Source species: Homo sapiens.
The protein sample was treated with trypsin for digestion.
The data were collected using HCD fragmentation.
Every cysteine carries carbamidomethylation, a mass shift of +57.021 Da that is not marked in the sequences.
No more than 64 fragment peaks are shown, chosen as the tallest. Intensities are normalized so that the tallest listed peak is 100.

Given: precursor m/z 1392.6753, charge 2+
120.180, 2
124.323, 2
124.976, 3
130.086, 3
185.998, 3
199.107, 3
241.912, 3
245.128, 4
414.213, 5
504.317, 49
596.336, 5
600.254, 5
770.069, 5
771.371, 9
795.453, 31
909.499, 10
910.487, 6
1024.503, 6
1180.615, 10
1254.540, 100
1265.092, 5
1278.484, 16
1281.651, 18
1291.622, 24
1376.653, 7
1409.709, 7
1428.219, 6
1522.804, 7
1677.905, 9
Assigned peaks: 130.086 [y1-NH3], 199.107 [int(TP)], 245.128 [int(PF)], 504.317 [y4], 795.453 [y7], 909.499 [y8], 1024.503 [y9], 1180.615 [y11], 1254.540 [b23-NH3++], 1281.651 [y12], 1291.622 [y23++], 1409.709 [y13], 1522.804 [y14]
Leading candidate: TTPTGWTLDQ[Deamidated]CIQTGVDNPGHPFIK [0.85] or anything else [0.15]
PTMs: deamidation on Q10; Elemental formula: C123H186N32O40S; Calculated monoisotopic mass: 2783.3225 Da; Error: +4.9 ppm; Share of listed intensity explained: 75%; Precursor neutral mass: 2783.336 Da; Stretches of unproven order: P3-C11, G15-V16, P19-H21, P22-K25